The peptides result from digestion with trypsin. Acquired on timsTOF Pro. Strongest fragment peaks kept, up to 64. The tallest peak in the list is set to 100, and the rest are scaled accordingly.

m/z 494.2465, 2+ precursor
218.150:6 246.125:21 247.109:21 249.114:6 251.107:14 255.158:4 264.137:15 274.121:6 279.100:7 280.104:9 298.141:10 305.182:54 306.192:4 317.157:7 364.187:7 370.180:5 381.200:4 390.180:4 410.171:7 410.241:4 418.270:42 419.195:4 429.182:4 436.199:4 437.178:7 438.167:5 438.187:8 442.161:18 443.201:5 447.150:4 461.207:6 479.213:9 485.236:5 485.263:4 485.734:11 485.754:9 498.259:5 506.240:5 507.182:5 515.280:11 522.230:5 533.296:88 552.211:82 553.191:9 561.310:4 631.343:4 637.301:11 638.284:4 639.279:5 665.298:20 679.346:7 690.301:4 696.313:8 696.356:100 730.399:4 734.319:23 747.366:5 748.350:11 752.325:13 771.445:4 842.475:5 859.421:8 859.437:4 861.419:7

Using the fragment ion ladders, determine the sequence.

Precursor: m/z 494.2465; charge: 2+; neutral mass: 986.478 Da.

y fragments, read from the C-terminus, starting with one water and one proton (19.018):
y2 218.150: +199.132 = a gap that may be A + K (this step gives no order)
y3 305.182: +87.032 = S
y4 418.270: +113.088 = L/I
y5 533.296: +115.026 = D
y6 696.356: +163.060 = Y
y7 859.421: +163.065 = Y
Last y ion to whole peptide (MH+): 128.06 = Q

Combined: QYYDLS[199.132]. These steps give only the mass of each gap. Each L may be isoleucine.

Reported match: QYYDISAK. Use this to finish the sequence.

199.132 = AK (calculated 199.132)
Total: 986.471 Da calculated, 986.478 Da from the precursor.

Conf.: 0.99
Peaks accounted for: y2 218.15; a2 264.14; b2-H2O 274.12; internal YD 279.10; y3 305.18; y4 418.27; b3-H2O 437.18; b3-NH3 438.17; internal YYD 442.16; internal YDIS 479.21; precursor-H2O 2+ 485.24; precursor-NH3 2+ 485.73; y5-H2O 515.28; y5 533.30; b4-H2O 552.21; b4-NH3 553.19; b5-H2O 665.30; y6 696.36; b6-H2O 752.33; y7 859.42